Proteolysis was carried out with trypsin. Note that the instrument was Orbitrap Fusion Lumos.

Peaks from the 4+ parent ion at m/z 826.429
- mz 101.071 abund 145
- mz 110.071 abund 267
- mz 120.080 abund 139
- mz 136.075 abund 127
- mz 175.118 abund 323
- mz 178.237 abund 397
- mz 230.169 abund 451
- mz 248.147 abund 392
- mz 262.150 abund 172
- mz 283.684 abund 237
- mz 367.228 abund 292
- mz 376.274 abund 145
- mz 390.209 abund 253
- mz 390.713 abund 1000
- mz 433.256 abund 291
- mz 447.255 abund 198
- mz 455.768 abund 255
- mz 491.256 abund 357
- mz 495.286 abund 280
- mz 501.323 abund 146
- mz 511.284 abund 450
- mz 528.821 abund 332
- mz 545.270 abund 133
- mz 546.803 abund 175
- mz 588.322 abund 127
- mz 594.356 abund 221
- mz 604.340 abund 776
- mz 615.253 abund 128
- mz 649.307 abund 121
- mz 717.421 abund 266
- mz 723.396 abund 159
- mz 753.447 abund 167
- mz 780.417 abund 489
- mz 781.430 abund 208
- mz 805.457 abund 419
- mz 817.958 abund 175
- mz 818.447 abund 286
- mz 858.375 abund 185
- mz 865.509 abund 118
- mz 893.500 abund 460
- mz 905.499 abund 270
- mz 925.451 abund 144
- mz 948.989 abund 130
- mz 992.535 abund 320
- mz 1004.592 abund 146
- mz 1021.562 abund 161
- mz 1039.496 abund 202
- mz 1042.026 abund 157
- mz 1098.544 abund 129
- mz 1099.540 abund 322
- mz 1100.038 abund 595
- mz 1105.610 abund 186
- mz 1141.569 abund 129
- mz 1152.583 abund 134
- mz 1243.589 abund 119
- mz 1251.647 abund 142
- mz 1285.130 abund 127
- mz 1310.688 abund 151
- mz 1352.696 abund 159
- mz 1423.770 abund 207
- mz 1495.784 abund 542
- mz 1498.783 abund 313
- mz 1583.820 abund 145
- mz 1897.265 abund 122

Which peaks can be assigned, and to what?
y1+ +R = 175.118, y2+ +S = 262.150, y3+ +Q = 390.209, y4+ +T = 491.256, y5+ +L = 604.340, y6+ +I = 717.421, y8+ +ST = 905.499, y9+ +S = 992.535, y10+ +L = 1105.610, y13+ +FQD = 1495.784, y21++ = 1141.569, b1+ +(tmt)-H = 367.228, b2+ +Q = 495.286, b2++ = 248.147, b3+ +V = 594.356, b4+ +E = 723.396, b5+ +G = 780.417, b5++ = 390.713, b6+ +L = 893.500, b6++ = 447.255, b7+ +Q = 1021.562, b7++ = 511.284, b8++ +A = 546.803, b13+ = 1583.820, b17++ = 1042.026, b18++ +D = 1099.540, b9-H2O++ = 588.322, b22-NH3++ = 1285.130, a6+ = 865.509, imm(Q) = 101.071, imm(H) = 110.071, imm(F) = 120.080, whole tag = 230.169, b18++ isotope = 1100.038

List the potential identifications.
(tmt)-HQVEGLQATFSGVHSFQDLSSTILTQSR [0.99]

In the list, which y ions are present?
y1, y2, y3, y4, y5, y6, y8, y9, y10, y13 and y21.

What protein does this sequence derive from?
Perilipin (PLIN3, A0ABI8AS21), residues 374 to 401.